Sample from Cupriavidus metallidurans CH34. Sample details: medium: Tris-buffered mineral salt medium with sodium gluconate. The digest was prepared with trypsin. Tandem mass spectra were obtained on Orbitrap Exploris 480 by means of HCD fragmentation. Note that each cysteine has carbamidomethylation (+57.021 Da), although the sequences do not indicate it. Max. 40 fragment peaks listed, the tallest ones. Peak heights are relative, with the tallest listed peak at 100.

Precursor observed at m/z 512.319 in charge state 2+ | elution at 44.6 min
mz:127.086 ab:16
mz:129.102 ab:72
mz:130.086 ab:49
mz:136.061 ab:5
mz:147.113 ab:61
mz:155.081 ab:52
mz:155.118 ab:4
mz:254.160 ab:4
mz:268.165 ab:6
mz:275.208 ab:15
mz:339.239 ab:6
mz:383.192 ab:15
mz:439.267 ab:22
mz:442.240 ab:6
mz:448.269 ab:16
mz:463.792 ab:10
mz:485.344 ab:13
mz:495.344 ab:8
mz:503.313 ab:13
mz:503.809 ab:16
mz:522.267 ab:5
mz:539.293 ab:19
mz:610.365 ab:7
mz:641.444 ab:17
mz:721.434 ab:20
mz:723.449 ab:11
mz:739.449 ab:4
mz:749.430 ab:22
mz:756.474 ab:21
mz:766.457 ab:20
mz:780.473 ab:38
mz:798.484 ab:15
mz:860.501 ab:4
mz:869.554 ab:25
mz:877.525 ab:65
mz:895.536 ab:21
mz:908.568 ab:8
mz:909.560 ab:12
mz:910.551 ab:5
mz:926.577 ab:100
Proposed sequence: PGLDRPLKK [99%]
Calculated mass: 1022.6237 Da | Backbone bonds with an ion: 7 of 8 | Organism: Cupriavidus metallidurans | Measured neutral mass: 1022.623 Da | Order not fixed by the main ion series: P6-L7
Peak labels:
y1 147.113
y2 275.208
y4 485.344
y5 641.444
y6 756.474
y7 869.554
y8 926.577
y8^2+ 463.792
b2 155.081
b3 268.165
b4 383.192
b5 539.293
b7 749.430
b8 877.525
b8^2+ 439.267
y1-H2O 129.102
y1-NH3 130.086
y6-NH3 739.449
y8-H2O 908.568
b5-NH3 522.267
b8-NH3 860.501
a2 127.086
a7 721.434
precursor-H2O^2+ 503.313
precursor-NH3^2+ 503.809
internal RP 254.160
internal PLK 339.239
internal GLDR 442.240
internal RPLK 495.344